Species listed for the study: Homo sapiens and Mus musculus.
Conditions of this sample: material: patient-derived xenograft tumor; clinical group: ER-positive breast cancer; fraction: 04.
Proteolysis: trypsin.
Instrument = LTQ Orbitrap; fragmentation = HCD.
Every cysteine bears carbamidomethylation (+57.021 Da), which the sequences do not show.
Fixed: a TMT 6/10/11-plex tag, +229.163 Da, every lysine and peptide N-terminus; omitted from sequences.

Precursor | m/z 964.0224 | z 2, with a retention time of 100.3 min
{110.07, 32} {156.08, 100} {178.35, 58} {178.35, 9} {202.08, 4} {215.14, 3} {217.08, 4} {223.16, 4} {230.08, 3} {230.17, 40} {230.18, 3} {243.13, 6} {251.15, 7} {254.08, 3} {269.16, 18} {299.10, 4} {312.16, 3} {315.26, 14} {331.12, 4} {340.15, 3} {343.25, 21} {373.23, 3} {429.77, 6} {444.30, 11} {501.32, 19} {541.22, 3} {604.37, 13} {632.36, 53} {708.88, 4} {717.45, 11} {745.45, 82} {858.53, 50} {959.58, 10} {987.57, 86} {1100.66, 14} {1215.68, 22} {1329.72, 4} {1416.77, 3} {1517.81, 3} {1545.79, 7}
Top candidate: ITGMLLEIDNSELLH (confident)
PTMs: only the fixed ones
Chemical formula: C82[13C]4H144N19[15N]O27S
Precursor mass error: -1.7 ppm
Share of listed intensity explained: 86%
Backbone bonds with an ion: 14 of 14
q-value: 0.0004
Observed mass: 1926.030 Da
Ion assignments: y1 (156.08); b7 (987.57); b5 (745.45); b4 (632.36); b6 (858.53); whole tag (230.17); imm H (110.07); b9 (1215.68); b1 (343.25); b3 (501.32); y2 (269.16); a1 (315.26); b8 (1100.66); a4 (604.37); a5 (717.45); b2 (444.30); a7 (959.58); y2-H2O (251.15); b12 (1545.79); int LE (243.13); b10 (1329.72); int NS (202.08); int NSE (331.12); int SE (217.08); int DN (230.08); b11 (1416.77); a12 (1517.81); int LE-CO (215.14)